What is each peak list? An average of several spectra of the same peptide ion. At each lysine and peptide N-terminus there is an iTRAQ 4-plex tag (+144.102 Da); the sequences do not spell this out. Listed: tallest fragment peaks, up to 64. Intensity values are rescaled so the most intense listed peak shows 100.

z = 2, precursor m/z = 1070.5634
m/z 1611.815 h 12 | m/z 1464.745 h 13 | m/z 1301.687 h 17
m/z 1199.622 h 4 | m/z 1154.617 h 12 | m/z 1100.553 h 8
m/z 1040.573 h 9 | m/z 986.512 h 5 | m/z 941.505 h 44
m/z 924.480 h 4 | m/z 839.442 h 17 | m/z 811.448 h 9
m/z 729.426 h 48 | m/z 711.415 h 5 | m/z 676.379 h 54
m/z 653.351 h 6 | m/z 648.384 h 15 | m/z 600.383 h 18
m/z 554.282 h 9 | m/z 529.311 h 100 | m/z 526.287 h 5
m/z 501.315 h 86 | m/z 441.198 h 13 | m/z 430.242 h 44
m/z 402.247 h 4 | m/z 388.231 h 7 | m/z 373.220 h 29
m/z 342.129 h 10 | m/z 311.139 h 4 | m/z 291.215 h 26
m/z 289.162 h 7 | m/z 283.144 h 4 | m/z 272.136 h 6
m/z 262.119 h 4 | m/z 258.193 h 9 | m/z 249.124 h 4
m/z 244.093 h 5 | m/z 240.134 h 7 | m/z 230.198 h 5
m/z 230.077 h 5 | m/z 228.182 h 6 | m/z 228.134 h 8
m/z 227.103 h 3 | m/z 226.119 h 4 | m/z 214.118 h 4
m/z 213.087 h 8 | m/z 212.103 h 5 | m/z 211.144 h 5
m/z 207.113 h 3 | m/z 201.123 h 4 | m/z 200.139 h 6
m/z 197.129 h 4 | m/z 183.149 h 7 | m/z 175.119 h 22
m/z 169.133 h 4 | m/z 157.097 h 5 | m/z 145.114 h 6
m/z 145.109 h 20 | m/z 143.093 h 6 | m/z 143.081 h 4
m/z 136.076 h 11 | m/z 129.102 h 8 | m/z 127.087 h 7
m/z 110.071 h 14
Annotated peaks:
* 529.311 = b4+
* 501.315 = y4+
* 676.379 = b5+
* 729.426 = y6+
* 941.505 = y8+
* 430.242 = b3+
* 373.220 = b2+
* 175.119 = y1+
* 145.109 = intact tag
* 600.383 = y5+
* 1301.687 = y11+
* 839.442 = b6+
* 648.384 = a5+
* 1464.745 = y12+
* 441.198 = VPDE internal
* 1611.815 = y13+
* 1154.617 = y10+
* 136.076 = imm Y
* 342.129 = PDE internal
* 258.193 = b1+
* 811.448 = a6+
* 554.282 = PDEVL internal
* 1040.573 = y9+
* 213.087 = PD internal
* 129.102 = GV-CO internal
* 1100.553 = b8+
* 289.162 = y2+
* 388.231 = y3+
* 272.136 = y2-NH3+
* 653.351 = PDEVLV internal
* 986.512 = b7+
* 157.097 = GV internal
* 230.198 = a1+
* 711.415 = y6-H2O+
* 1199.622 = b9+
* 169.133 = VP-CO internal
* 283.144 = FY-CO internal
* 262.119 = FN internal
* 924.480 = y8-NH3+
* 197.129 = VP internal
* 402.247 = a3+
* 311.139 = FY internal
* 214.118 = NV internal
Proposed peptides:
1) LDGVFYFNVPDEVLVNR: 99%
Formula: C97[13C]3H150N23[15N]O28; Monoisotopic mass: 2139.1122 Da; Matched intensity: 84%; Backbone bonds with an ion: 15 of 16; Protein: Adenylate kinase 1 (AK1, Q8IJV6); Position in protein: 135-151; Organism: Plasmodium falciparum

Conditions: The sample was taken from Plasmodium falciparum. Fragmentation used: HCD.